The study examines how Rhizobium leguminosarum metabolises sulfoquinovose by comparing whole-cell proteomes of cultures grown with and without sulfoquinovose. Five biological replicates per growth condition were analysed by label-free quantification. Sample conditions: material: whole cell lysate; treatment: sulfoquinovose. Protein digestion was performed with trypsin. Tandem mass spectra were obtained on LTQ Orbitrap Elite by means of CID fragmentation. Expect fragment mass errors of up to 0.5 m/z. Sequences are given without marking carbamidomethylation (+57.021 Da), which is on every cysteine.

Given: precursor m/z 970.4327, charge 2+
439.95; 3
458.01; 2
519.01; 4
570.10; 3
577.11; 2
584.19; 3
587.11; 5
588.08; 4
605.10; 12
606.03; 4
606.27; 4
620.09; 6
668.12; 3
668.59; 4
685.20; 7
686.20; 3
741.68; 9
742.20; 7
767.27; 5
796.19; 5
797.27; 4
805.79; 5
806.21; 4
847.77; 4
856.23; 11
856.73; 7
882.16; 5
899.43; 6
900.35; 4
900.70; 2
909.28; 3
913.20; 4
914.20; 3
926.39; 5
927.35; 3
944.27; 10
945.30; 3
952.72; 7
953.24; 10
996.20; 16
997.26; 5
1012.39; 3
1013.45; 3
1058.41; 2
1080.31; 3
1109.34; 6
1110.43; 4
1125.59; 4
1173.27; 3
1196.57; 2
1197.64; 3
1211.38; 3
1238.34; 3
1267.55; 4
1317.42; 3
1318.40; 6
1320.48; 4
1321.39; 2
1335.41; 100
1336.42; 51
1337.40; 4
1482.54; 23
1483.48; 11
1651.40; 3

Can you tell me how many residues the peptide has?
16 residues long.

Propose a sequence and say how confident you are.
1. DLTQFPELNDFTDDNR [99%]

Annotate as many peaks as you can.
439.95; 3 [?]
458.01; 2 [b4]
519.01; 4 [y4]
570.10; 3 [?]
577.11; 2 [a5]
584.19; 3 [?]
587.11; 5 [b5-18]
588.08; 4 [?]
605.10; 12 [b5]
606.03; 4 [b5 isotope]
606.27; 4 [?]
620.09; 6 [y5]
668.12; 3 [y11^2]
668.59; 4 [?]
685.20; 7 [b6-17]
686.20; 3 [b6-17 isotope]
741.68; 9 [y12^2]
742.20; 7 [?]
767.27; 5 [y6]
796.19; 5 [?]
797.27; 4 [?]
805.79; 5 [y13^2]
806.21; 4 [?]
847.77; 4 [?]
856.23; 11 [y14^2]
856.73; 7 [?]
882.16; 5 [y7]
899.43; 6 [?]
900.35; 4 [?]
900.70; 2 [?]
909.28; 3 [?]
913.20; 4 [?]
914.20; 3 [?]
926.39; 5 [b8-18]
927.35; 3 [?]
944.27; 10 [b8]
945.30; 3 [b8 isotope]
952.72; 7 [?]
953.24; 10 [?]
996.20; 16 [y8]
997.26; 5 [y8 isotope]
1012.39; 3 [?]
1013.45; 3 [?]
1058.41; 2 [b9]
1080.31; 3 [?]
1109.34; 6 [y9]
1110.43; 4 [y9 isotope]
1125.59; 4 [?]
1173.27; 3 [b10]
1196.57; 2 [?]
1197.64; 3 [?]
1211.38; 3 [?]
1238.34; 3 [y10]
1267.55; 4 [?]
1317.42; 3 [y11-18]
1318.40; 6 [y11-17]
1320.48; 4 [b11]
1321.39; 2 [b11 isotope]
1335.41; 100 [y11]
1336.42; 51 [y11 isotope]
1337.40; 4 [?]
1482.54; 23 [y12]
1483.48; 11 [y12 isotope]
1651.40; 3 [?]

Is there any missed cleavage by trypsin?
Zero.